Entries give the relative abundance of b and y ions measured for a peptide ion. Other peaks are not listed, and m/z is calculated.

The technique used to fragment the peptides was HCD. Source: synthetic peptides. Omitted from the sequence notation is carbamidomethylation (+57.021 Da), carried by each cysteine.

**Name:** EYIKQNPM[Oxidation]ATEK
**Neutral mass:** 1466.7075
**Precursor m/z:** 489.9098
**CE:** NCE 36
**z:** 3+
147.113 (Intensität 410) y1
276.155 (Intensität 200) y2
293.113 (Intensität 130) b2
346.668 (Intensität 1000) y6++
377.203 (Intensität 290) y3
448.240 (Intensität 680) y4
531.766 (Intensität 140) y9++
534.292 (Intensität 30) b4
588.308 (Intensität 20) y10++
595.276 (Intensität 390) y5
662.351 (Intensität 30) b5
692.328 (Intensität 650) y6
776.394 (Intensität 40) b6
806.371 (Intensität 120) y7
934.430 (Intensität 100) y8

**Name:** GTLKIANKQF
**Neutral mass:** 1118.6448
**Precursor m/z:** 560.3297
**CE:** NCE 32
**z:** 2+
159.076 (Intensität 314) b2
166.086 (Intensität 523) y1
272.160 (Intensität 70) b3
294.145 (Intensität 465) y2
400.255 (Intensität 209) b4
413.761 (Intensität 128) b8++
424.753 (Intensität 326) y7++
477.790 (Intensität 860) b9++
481.295 (Intensität 221) y8++
513.340 (Intensität 896) b5
531.819 (Intensität 47) y9++
536.283 (Intensität 209) y4
584.377 (Intensität 604) b6
607.320 (Intensität 523) y5
698.420 (Intensität 546) b7
720.404 (Intensität 698) y6
826.515 (Intensität 1000) b8
848.499 (Intensität 488) y7
954.573 (Intensität 58) b9
961.583 (Intensität 163) y8

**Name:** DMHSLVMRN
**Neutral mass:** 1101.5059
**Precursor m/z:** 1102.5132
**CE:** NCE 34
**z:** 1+
133.061 (Intensität 20) y1
289.162 (Intensität 40) y2
384.134 (Intensität 460) b3
420.202 (Intensität 80) y3
471.166 (Intensität 650) b4
519.271 (Intensität 70) y4
584.250 (Intensität 560) b5
632.355 (Intensität 70) y5
683.318 (Intensität 710) b6
719.387 (Intensität 90) y6
814.359 (Intensität 130) b7
856.446 (Intensität 70) y7
970.460 (Intensität 510) b8
987.486 (Intensität 1000) y8

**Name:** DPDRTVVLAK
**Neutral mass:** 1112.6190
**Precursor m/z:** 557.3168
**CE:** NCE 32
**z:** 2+
147.113 (Intensität 200) y1
218.150 (Intensität 210) y2
331.234 (Intensität 70) y3
342.669 (Intensität 20) b6++
392.203 (Intensität 50) b7++
393.763 (Intensität 70) y7++
430.302 (Intensität 20) y4
448.745 (Intensität 30) b8++
499.803 (Intensität 1000) y9++
684.331 (Intensität 40) b6
783.400 (Intensität 120) b7
896.484 (Intensität 80) b8
967.521 (Intensität 60) b9